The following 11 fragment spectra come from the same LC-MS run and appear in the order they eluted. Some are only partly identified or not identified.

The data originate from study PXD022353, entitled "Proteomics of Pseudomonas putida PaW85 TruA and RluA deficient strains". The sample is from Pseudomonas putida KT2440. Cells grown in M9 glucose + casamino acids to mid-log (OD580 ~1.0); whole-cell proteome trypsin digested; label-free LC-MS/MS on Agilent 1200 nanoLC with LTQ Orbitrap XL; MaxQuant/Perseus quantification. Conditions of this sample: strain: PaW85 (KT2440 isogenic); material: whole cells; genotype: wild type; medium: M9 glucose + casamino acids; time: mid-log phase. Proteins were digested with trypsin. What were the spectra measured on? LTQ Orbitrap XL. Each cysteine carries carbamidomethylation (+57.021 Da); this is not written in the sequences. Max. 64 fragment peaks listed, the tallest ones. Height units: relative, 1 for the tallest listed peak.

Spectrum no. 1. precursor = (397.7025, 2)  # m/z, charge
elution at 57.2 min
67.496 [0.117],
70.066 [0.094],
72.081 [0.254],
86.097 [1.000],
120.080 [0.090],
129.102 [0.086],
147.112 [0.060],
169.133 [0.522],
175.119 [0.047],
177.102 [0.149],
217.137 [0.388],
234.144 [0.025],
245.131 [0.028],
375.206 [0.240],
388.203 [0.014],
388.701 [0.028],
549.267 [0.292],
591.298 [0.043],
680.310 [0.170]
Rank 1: LMSSPMK picked at isotope +1
Probability: 95%
Next best: -
Molecular formula: C33H60N8O10S2
Cleavages seen: 4 of 6
Protein's organism: Pseudomonas putida
Annotation: [(86.097, "imm L/I"), (217.137, "a2"), (549.267, "y5"), (375.206, "y3"), (680.310, "y6"), (70.066, "imm P"), (129.102, "y1-H2O"), (147.112, "y1"), (245.131, "b2")]

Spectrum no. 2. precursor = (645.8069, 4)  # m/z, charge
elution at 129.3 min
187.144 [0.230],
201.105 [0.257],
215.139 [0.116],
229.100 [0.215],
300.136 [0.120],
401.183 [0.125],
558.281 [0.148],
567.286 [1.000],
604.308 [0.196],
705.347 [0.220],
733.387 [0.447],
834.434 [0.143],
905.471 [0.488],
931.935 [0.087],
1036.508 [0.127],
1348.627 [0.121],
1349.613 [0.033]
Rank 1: LTSSEAQAEEGKPAYHFEVWDKG picked at isotope +1
Probability: 60%
Next best: none of these (40%)
Annotation: [(187.144, "a2"), (604.308, "y5"), (1348.627, "y11"), (215.139, "b2"), (931.935, "y16++")]

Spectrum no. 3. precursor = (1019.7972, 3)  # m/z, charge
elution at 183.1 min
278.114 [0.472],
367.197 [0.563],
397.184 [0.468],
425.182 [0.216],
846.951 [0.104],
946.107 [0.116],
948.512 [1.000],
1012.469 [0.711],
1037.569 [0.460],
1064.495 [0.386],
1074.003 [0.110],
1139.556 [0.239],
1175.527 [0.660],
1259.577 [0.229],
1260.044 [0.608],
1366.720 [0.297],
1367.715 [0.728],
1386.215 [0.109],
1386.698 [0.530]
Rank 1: GYGFINEDGKTDDLFAHYSAIQMDGYK picked at isotope +2
Probability: 30%
Next best: GYGFINEEGKSDDLFAHYSAIQMDGYK picked at isotope +2 (25%); none of these (45%)
More than one sequence is compatible with the scan.
Annotation, assuming the first: [(1012.469, "y9"), (1175.527, "y10"), (367.197, "y3"), (278.114, "b3"), (397.184, "a4"), (1259.577, "y22++"), (425.182, "b4")]

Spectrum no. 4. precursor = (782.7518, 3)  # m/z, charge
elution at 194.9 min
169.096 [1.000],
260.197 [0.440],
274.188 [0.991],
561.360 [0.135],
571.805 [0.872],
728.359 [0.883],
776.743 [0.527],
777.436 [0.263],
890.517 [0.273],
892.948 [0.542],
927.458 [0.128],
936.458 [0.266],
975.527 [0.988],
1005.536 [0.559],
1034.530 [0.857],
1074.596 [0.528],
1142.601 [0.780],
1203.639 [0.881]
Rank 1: TRVDIATFAVEHDLTDSLTIK picked at isotope +1
Probability: 90%
Next best: -
Molecular formula: C103H169N27O35
Cleavages seen: 9 of 20
Protein's organism: Pseudomonas putida
Annotation: [(975.527, "b9"), (728.359, "b13++"), (1203.639, "b11"), (571.805, "y10++"), (1034.530, "b19-H2O++"), (1142.601, "y10"), (1005.536, "y9"), (892.948, "b16++"), (1074.596, "b10"), (776.743, "precursor-NH3+++"), (260.197, "y2"), (890.517, "y8"), (936.458, "b17++"), (777.436, "y7"), (561.360, "y5"), (927.458, "b17-H2O++")]

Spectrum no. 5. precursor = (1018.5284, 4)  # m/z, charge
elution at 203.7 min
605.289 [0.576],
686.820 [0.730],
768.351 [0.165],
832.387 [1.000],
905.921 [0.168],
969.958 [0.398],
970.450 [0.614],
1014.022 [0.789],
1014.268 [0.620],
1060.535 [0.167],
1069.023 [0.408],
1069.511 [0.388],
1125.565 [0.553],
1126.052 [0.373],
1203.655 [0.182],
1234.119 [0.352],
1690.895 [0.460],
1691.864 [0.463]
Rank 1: YGENPNRLQHYYQFQVVLKPNPANFQELYLGSLK picked at isotope +3
Probability: 50%
Next best: YGENPNRLQHYYQFQVVLKPN(+0.98)PANFQELYLGSLK picked at isotope +2 (15%); YGENPNRLQHYYQFQVVLKPNPAN(+0.98)FQELYLGSLK picked at isotope +2 (15%); none of these (20%)
A deamidated peptide is hard to tell from a heavier isotope of the unmodified one.
Protein's organism: Pseudomonas putida
Annotation, assuming the first: [(832.387, "b13++"), (686.820, "b11++"), (605.289, "b10++"), (1125.565, "b18++"), (1690.895, "y15"), (1069.023, "b17++"), (969.958, "b15++"), (905.921, "b14++"), (768.351, "b12++")]

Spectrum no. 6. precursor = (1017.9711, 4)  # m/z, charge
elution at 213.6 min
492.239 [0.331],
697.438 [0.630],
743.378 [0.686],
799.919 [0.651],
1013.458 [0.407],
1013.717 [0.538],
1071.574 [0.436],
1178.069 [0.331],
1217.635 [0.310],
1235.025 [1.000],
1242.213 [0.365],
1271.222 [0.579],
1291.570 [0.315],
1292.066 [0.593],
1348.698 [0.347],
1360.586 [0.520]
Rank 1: KKSPYSMDANLLHISYEGGVLEDTWTEHEEDMWR picked at isotope +2
Probability: 60%
Next best: none of these (40%)
Annotation: [(1235.025, "y20++"), (743.378, "b13++"), (799.919, "b14++"), (1292.066, "y21++ iso1"), (1348.698, "b12"), (492.239, "y3"), (1291.570, "y21++")]

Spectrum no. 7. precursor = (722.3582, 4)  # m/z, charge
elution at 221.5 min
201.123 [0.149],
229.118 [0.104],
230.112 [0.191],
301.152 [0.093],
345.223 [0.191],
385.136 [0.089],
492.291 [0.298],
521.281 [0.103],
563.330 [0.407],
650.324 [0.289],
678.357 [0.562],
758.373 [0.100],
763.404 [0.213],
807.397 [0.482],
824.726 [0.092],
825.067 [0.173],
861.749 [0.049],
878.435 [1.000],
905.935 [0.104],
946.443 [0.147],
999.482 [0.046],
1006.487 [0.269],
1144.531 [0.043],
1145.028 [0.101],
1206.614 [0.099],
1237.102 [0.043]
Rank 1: LATQALYQWHMAQHSLNEIEAQFR picked at isotope +1
Probability: 85%
Next best: none of these (15%)
Molecular formula: C129H193N37O37S
Cleavages seen: 8 of 23
Protein's organism: Pseudomonas putida
Annotation: [(650.324, "y5"), (1006.487, "y8"), (763.404, "y6"), (825.067, "y20+++ iso1"), (905.935, "y15++"), (521.281, "y4"), (1145.028, "y18++ iso1"), (1206.614, "y10"), (301.152, "int. ATQ"), (824.726, "y20+++"), (1144.531, "y18++")]

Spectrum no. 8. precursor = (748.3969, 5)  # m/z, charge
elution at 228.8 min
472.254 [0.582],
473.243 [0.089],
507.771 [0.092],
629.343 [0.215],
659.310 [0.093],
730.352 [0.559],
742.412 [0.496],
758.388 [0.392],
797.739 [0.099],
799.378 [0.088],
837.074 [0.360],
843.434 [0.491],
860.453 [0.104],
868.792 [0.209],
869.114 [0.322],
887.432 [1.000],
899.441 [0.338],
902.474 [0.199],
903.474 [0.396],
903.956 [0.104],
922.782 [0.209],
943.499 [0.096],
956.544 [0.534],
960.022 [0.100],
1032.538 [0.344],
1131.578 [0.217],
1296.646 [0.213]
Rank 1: RYAELNLTAVTLEGDAVLHTGFGNHVTLPIEVER picked at isotope +3
Probability: 55%
Next best: none of these (45%)
Annotation: [(472.254, "b8-H2O++"), (730.352, "b6-NH3"), (956.544, "y8"), (742.412, "y6"), (843.434, "b7-NH3"), (903.474, "y16++"), (1032.538, "b9"), (868.792, "y24+++"), (860.453, "b7"), (960.022, "y17++"), (943.499, "b8-H2O"), (507.771, "b9-H2O++")]

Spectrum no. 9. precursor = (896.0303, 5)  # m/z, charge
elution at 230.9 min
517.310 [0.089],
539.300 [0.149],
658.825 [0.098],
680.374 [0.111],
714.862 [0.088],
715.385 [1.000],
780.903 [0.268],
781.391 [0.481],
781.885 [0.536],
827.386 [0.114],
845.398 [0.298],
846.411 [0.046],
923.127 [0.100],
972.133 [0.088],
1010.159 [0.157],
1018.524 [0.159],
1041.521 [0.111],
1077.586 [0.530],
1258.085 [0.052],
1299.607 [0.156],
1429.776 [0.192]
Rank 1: LPYGPDTTPVEEFNFVESVDGRDHNKYLWMNAAYALGTR picked at isotope +3
Probability: 35%
Next best: LPYGPDTTPVEEFNFVESVDGRDHN(+0.98)KYLWMNAAYALGTR picked at isotope +2 (10%); LPYGPDTTPVEEFN(+0.98)FVESVDGRDHNKYLWMNAAYALGTR picked at isotope +2 (10%); LPYGPDTTPVEEFNFVESVDGRDHNKYLWMN(+0.98)AAYALGTR picked at isotope +2 (5%); none of these (40%)
A deamidated peptide is hard to tell from a heavier isotope of the unmodified one.
Annotation, assuming the first: [(845.398, "b8"), (1299.607, "b12"), (827.386, "b8-H2O"), (1041.521, "b10"), (680.374, "y6"), (517.310, "y5")]

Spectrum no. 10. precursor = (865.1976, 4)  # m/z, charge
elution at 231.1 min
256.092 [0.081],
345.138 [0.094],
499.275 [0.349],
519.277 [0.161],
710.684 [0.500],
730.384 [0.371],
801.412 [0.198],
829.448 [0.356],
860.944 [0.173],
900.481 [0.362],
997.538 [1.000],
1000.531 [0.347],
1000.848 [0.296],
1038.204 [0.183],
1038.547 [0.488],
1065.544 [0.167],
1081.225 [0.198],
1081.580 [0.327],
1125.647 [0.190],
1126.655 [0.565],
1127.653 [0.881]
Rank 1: DTGALTELLKGLDPNKDQSYFLHAVGGQEIAR picked at isotope +1
Probability: 85%
Next best: none of these (15%)
Molecular formula: C152H242N42O50
Cleavages seen: 8 of 31
Protein's organism: Pseudomonas putida
Annotation: [(710.684, "y19+++"), (1038.547, "y28+++ iso1"), (730.384, "y7"), (900.481, "y9"), (829.448, "y8"), (1000.531, "y27+++"), (1081.580, "b11-H2O"), (801.412, "b8"), (1038.204, "y28+++"), (1065.544, "y19++"), (519.277, "y10++"), (345.138, "b4"), (256.092, "b3-H2O")]

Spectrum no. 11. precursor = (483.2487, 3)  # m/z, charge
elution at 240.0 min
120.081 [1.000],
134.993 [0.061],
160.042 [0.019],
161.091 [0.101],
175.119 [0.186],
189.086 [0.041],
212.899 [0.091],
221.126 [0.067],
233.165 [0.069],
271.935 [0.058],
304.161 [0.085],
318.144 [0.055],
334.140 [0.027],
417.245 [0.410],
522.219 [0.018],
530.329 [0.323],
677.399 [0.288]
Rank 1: TSFADFTFLLER picked at isotope +1
Probability: 99%
Next best: -
Molecular formula: C68H99N15O20
Cleavages seen: 7 of 11
Protein's organism: Pseudomonas putida
Annotation: [(120.081, "imm F"), (417.245, "y3"), (530.329, "y4"), (677.399, "y5"), (175.119, "y1"), (161.091, "a2"), (304.161, "y2"), (318.144, "b3-H2O"), (189.086, "b2"), (334.140, "int. FAD"), (522.219, "b5")]